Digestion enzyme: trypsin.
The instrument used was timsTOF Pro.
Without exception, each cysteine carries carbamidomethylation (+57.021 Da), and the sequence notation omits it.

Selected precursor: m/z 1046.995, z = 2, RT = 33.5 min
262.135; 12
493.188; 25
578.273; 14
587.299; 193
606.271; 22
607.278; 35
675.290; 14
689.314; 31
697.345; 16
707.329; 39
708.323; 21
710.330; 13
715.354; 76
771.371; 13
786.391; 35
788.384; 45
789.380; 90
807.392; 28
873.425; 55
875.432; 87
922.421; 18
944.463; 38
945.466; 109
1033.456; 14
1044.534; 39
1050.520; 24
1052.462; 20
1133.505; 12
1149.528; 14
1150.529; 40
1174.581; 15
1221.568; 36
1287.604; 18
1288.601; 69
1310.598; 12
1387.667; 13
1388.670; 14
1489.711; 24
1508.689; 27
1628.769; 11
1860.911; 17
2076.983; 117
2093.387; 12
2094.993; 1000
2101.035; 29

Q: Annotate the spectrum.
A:
y2 +DK: 262.135
y5 +PDI: 587.299
y6 +Q: 715.354
y7 +A: 786.391
y8 +S: 873.425
y9 +A: 944.463
y12 +DEV: 1287.604
b4: 493.188
b5 +L: 606.271
b6 +T: 707.329
b10: 1149.528
y6-H2O: 697.345
y11-NH3^2+: 578.273
b6-H2O: 689.314
b7-H2O: 788.384

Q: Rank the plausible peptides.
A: SFEELTVDEVASAQPDIDK, high

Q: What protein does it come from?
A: ATP synthase subunit d, mitochondrial (PDIGIT_LOCUS1398, A0A9W4XE41), residues 130 to 148.